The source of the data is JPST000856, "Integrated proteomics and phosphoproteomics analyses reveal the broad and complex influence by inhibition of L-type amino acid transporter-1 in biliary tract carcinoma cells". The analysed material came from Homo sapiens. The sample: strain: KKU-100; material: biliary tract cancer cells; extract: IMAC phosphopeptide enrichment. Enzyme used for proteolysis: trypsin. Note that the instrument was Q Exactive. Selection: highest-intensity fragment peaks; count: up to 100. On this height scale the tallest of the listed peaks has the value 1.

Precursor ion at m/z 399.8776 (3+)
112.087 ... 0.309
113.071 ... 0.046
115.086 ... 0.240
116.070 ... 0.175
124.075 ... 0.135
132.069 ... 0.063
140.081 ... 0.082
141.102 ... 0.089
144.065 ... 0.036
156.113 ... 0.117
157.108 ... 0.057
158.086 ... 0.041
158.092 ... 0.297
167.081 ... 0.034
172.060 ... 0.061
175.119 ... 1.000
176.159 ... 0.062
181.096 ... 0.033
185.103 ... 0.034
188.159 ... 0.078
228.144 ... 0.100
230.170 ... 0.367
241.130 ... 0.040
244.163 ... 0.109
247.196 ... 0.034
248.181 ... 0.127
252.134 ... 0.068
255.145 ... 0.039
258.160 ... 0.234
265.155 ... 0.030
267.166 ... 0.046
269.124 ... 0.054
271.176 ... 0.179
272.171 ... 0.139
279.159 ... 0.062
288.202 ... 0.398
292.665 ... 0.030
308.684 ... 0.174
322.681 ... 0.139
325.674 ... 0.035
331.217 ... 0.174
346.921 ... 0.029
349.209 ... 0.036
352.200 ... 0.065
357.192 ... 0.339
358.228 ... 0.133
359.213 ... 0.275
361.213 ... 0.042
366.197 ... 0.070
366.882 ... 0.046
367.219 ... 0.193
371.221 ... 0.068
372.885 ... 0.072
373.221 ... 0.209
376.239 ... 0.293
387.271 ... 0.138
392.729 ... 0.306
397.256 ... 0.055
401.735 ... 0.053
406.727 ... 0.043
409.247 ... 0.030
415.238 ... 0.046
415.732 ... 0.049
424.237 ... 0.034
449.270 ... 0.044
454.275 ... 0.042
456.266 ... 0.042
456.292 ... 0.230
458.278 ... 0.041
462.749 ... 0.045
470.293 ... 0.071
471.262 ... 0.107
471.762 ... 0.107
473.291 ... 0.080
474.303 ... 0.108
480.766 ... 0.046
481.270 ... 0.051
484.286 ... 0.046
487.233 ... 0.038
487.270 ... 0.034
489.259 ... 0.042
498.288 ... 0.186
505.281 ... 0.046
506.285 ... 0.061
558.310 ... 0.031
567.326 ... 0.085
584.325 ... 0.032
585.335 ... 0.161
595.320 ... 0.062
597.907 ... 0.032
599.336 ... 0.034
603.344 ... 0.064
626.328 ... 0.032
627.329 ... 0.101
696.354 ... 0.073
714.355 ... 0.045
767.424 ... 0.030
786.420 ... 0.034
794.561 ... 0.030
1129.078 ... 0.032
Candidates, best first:
1. [TMT6plex]-ERES[Phospho]VLR, near certain
Molecular formula: C44[13C]4H86N14[15N]O18P
Error: -0.6 ppm
Bonds covered: 6 of 6
Precursor neutral mass: 1196.611 Da
Peak labels: 175.119 = y1, 288.202 = y2, 230.170 = whole tag, 357.192 = b4-H3PO4^2, 112.087 = immonium R-NH3, 158.092 = y1-NH3, 359.213 = b1, 258.160 = b2^2, 456.292 = y4-H3PO4, 367.219 = prec-H3PO4^3, 498.288 = b2-NH3, 271.176 = y2-NH3, 331.217 = a1, 585.335 = y5-H3PO4, 322.681 = b3^2, 387.271 = y3, 627.329 = b3-NH3, 371.221 = y6-H3PO4^2, 157.108 = y1-H2O, 269.124 = y4-NH3^2, 406.727 = b5-H3PO4^2